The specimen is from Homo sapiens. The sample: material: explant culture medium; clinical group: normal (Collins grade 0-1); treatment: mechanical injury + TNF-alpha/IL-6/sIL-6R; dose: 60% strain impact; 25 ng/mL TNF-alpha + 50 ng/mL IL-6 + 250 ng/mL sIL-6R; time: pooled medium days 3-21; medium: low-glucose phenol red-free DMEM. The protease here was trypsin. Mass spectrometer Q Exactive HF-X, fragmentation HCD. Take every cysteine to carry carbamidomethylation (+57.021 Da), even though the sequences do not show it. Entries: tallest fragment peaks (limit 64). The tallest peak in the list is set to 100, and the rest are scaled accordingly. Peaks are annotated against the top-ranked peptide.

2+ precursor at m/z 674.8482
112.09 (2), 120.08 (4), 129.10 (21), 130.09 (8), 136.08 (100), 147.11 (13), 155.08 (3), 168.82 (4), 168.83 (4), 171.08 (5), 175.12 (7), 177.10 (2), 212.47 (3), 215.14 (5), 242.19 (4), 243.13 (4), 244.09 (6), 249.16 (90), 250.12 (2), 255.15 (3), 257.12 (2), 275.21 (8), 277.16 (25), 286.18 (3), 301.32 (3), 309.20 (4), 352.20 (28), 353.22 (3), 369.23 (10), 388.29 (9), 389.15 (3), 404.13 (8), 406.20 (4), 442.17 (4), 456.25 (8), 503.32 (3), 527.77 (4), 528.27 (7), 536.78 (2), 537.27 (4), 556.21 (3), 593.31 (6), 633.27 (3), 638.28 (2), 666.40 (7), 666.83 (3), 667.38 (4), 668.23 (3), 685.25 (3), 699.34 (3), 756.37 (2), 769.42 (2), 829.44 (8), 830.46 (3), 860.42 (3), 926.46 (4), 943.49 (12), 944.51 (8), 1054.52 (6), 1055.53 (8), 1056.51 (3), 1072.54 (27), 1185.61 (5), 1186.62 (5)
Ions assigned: 147.11 y1 | 275.21 y2 | 388.29 y3 | 503.32 y4 | 666.40 y5 | 829.44 y6 | 943.49 y7 | 1072.54 y8 | 536.78 y8++ | 1185.61 y9 | 593.31 y9++ | 277.16 b2 | 406.20 b3 | 129.10 y1-H2O | 130.09 y1-NH3 | 926.46 y7-NH3 | 1054.52 y8-H2O | 1055.53 y8-NH3 | 527.77 y8-H2O++ | 528.27 y8-NH3++ | 249.16 a2 | 215.14 internal LE-CO | 242.19 internal LK | 243.13 internal LE | 244.09 internal EN | 442.17 internal YYD | 556.21 internal NYYD | 136.08 imm(Y) | 1186.62 y9 isotope
Ranking:
1. YLENYYDLKK, 99%
PTMs: none
Calculated mass: 1347.6711 Da
Mass error: +8.0 ppm
Explained intensity: 72%
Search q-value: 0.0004
Observed mass: 1347.682 Da
Stretches of unproven order: none